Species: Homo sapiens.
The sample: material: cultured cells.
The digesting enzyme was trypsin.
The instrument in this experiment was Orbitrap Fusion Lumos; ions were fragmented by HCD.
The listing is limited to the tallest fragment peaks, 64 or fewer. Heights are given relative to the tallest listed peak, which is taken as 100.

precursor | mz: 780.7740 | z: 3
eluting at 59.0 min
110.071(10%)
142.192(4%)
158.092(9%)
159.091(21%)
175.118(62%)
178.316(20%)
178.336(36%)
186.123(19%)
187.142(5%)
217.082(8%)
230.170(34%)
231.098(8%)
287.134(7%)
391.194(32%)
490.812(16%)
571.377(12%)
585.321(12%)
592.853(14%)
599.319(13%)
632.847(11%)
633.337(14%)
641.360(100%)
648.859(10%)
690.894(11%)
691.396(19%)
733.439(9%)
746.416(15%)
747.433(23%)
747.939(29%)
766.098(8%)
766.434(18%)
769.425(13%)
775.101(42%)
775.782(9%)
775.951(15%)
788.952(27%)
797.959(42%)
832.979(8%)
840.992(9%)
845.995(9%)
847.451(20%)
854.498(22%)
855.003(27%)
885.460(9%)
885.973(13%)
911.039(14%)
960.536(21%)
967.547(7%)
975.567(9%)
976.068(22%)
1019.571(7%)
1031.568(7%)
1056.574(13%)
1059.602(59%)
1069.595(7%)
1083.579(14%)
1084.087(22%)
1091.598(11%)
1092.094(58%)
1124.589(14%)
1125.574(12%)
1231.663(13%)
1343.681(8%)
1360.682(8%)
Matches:
#1 NVK[TMT6plex]GPVREGDVLTLLESER 99%
PTMs: a TMT 6/10/11-plex tag on K3 | Calculated monoisotopic mass: 2339.3012 Da | Precursor mass error: -0.4 ppm | Backbone bonds with an ion: 11 of 18 | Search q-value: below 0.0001 | Protein match: Small ribosomal subunit protein eS28 (RPS28, P62857) | Residues: 45-63 | Observed mass: 2339.300 Da | Residues the ladder does not order: N1-K3, G4-R7, G9-D10, S17-E18
Peak annotations: 175.12 -> y1; 391.19 -> y3; 746.42 -> y6; 847.45 -> y7; 960.54 -> y8; 1059.60 -> y9; 1231.66 -> y11; 1360.68 -> y12; 885.46 -> y16(2+); 571.38 -> b3; 490.81 -> b7(2+); 641.36 -> b10(2+); 690.89 -> b11(2+); 747.43 -> b12(2+); 797.96 -> b13(2+); 854.50 -> b14(2+); 911.04 -> b15(2+); 975.57 -> b16(2+); 158.09 -> y1-NH3; 287.13 -> y2-NH3; 1343.68 -> y12-NH3; 632.85 -> b10-NH3(2+); 788.95 -> b13-H2O(2+); 846.00 -> b14-NH3(2+); 186.12 -> a2; 775.10 -> parent-NH3(3+); 217.08 -> int ES; 230.17 -> cleaved tag; 747.94 -> b12(2+) iso1; 855.00 -> b14(2+) iso1